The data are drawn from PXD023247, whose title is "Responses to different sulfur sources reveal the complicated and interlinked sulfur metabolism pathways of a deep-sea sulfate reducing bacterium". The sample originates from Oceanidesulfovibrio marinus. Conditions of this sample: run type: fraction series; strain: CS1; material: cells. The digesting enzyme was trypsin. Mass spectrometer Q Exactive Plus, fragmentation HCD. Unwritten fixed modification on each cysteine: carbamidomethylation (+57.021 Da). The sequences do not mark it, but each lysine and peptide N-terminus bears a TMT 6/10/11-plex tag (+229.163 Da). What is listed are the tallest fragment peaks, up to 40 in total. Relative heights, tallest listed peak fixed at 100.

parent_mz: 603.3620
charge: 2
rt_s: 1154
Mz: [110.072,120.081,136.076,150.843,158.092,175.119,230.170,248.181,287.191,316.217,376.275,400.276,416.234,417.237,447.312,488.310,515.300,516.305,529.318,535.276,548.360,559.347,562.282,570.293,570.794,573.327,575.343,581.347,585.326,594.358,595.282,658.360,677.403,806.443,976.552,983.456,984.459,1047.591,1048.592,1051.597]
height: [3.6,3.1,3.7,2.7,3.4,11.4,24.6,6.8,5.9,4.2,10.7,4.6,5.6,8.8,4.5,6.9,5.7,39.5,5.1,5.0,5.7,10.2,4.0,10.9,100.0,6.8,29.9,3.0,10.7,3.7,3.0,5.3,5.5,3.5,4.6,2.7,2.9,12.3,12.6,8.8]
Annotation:
whole tag	230.170
b_1	287.191
y_1	376.275
b_2	400.276
y_2	447.312
b_3	529.318
y_3	548.360
parent-H2O²⁺	594.358
b_4	658.360
y_4	677.403
y_5	806.443
Best hit: GLEETAK (prob. 90%)
PTMs: only the fixed ones; Matched intensity: 19%; Bond coverage: 6 of 6; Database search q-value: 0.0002; Measured neutral mass: 1204.709 Da